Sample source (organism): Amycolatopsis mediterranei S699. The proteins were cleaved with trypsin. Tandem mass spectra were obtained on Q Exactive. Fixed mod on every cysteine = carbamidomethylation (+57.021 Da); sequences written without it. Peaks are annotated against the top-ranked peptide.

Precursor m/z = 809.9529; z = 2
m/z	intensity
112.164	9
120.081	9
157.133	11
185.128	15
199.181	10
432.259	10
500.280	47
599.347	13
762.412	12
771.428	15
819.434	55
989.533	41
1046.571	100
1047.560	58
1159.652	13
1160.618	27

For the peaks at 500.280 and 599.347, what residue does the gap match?
Spacing 99.067 -> valine (V), residue mass 99.068.

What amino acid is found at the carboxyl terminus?
Arginine, written R.

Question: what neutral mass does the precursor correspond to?
It is 1617.891 Da, since (m/z − 1.00728) × 2 gives that value.

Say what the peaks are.
120.081: imm(F)
157.133: a(2)
185.128: b(2)
500.280: y(4)
599.347: y(5)
762.412: y(6)
819.434: y(7)
989.533: y(9)
1046.571: y(10)
1159.652: y(11)

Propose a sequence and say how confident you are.
ALAGFLGGLGYVPVER (99%)

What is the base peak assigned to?
The peak at m/z 1046.571 is assigned to y(10), which represents the last 10 residues (GGLGYVPVER), charge 1+.

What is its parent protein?
1-acyl-sn-glycerol-3-phosphate acyltransferase (RAM_05335, A0A9R0NS04), residues 75 to 90.

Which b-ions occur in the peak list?
b2.

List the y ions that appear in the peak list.
y4, y5, y6, y7, y9, y10 and y11.